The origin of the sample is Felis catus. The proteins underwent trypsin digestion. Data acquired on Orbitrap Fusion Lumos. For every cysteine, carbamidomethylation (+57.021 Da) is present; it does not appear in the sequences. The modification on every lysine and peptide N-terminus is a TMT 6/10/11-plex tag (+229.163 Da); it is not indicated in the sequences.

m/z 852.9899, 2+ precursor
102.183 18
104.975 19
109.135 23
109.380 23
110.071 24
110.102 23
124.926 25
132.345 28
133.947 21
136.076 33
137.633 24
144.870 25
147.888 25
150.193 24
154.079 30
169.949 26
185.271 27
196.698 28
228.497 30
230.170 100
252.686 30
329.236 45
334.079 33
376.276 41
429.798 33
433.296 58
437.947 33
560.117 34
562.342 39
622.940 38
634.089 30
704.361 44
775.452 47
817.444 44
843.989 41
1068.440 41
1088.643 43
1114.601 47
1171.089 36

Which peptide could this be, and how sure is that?
VCQSLINLDGK, 99%

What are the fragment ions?
230.170 → cleaved tag
433.296 → y2
775.452 → y5
329.236 → b1
817.444 → b5
704.361 → b4
1088.643 → y8
376.276 → y1
843.989 → p-H2O^2